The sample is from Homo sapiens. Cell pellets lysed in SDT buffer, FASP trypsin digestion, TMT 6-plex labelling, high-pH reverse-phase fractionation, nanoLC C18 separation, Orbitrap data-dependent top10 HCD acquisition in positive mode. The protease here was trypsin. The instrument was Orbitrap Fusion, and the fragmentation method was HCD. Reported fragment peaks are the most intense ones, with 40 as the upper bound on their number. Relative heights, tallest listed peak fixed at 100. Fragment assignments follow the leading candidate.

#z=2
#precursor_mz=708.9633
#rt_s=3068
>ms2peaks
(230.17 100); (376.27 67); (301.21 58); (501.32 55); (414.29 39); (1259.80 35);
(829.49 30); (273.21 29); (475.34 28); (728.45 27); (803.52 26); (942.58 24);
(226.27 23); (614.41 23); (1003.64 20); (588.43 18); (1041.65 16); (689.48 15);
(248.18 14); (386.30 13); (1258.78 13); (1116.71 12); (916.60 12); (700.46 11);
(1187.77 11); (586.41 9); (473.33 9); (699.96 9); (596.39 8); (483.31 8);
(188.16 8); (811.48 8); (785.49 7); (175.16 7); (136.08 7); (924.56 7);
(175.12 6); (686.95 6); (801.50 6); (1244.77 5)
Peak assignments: 376.27 (y1), 475.34 (y2), 588.43 (y3), 689.48 (y4), 803.52 (y5), 916.60 (y6), 1003.64 (y7), 1116.71 (y8), 301.21 (b1), 414.29 (b2), 501.32 (b3), 614.41 (b4), 728.45 (b5), 829.49 (b6), 942.58 (b7), 1041.65 (b8), 483.31 (b3-H2O), 596.39 (b4-H2O), 811.48 (b6-H2O), 924.56 (b7-H2O), 273.21 (a1), 386.30 (a2), 473.33 (a3), 586.41 (a4), 700.46 (a5), 801.50 (a6), 699.96 (p-H2O 2+), 230.17 (cleaved tag)
Best match: [TMT6plex]-ALSINTLVK[TMT6plex] (prob. 0.99)
Precursor mass error: +0.2 ppm; Backbone bonds with an ion: 8 of 8; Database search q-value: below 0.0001; Taxon: Homo sapiens; Observed mass: 1415.912 Da; Order not fixed by the main ion series: none